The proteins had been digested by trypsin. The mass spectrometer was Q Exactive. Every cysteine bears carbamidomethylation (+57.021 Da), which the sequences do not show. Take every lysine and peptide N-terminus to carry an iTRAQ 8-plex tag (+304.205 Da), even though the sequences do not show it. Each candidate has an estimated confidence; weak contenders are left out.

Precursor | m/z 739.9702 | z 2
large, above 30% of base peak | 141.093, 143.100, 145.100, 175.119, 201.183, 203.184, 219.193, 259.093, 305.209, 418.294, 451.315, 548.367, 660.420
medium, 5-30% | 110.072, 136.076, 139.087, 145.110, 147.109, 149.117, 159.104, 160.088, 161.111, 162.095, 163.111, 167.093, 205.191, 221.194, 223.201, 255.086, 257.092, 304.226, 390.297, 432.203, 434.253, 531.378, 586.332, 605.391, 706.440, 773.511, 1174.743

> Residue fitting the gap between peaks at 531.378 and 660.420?
Gap of 129.042 observed, consistent with residue mass 129.043 for glutamate (E).

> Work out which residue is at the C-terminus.
Lysine, K.

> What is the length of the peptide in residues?
The peptide has 8 residues.

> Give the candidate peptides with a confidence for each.
  LLELTGPK [0.99]

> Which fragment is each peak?
418.29 [b1] | 660.42 [b3] | 305.21 [intact tag] | 451.32 [y1] | 548.37 [y2] | 531.38 [b2] | 605.39 [y3] | 390.30 [a1] | 773.51 [b4] | 706.44 [y4]

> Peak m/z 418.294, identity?
m/z 418.294 is due to b1, that is, the first residue (L), charge 1+.

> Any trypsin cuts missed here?
No missed cleavages.

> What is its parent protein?
Alpha-1B-glycoprotein (A1BG, P04217), residues 107 to 114.

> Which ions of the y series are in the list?
y1, y2, y3 and y4.